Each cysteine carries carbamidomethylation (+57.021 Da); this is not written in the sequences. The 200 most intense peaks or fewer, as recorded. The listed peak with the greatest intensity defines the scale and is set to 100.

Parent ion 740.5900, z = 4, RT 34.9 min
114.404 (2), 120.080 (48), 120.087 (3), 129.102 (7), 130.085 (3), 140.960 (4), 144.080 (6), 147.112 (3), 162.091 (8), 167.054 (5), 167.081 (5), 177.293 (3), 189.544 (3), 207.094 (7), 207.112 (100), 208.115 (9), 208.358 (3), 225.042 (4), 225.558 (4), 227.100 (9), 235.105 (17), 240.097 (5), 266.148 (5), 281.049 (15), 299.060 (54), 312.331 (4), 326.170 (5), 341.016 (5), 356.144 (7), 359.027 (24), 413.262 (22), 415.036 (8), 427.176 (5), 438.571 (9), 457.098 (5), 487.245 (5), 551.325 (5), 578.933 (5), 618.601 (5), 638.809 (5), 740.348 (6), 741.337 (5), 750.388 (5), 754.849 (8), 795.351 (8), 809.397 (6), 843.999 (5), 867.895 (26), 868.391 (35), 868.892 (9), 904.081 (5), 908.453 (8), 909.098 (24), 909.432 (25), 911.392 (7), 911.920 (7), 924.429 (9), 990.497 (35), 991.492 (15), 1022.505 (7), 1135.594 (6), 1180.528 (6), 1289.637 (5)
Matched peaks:
mz,ion
147.112,y1 +K
551.325,y4 +FEK
809.397,y6 +EE
924.429,y7 +D
1180.528,y9 +QQ
868.391,y14 2+
911.920,y15 2+ +S
909.098,y24 3+
235.105,b2 +SF
990.497,b10
129.102,y1-H2O
130.085,y1-NH3
487.245,b10-NH3 2+
207.112,a2
227.100,int(PE)
356.144,int(PEE)
120.080,immonium F
208.115,a2 iso1
868.892,y14 2+ iso1
909.432,y24 3+ iso1
Proposed peptide: SFGTRPLSSGFSPEEAQ[Deamidated]QQDEEFEKK
Reliability: doubtful
Competing matches: SFGTRPLSSGFSPEEAQQQDEEFEKK with an M+1 precursor (doubtful); SFGTRPLSSGFSPEEAQQ[Deamidated]QDEEFEKK (doubtful); SFGTRPLSSGFSPEEAQQQ[Deamidated]DEEFEKK (doubtful)
Precursor neutral mass: 2958.331 Da

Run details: Species: Homo sapiens. For digestion, trypsin was used. The peptide ions were fragmented by HCD.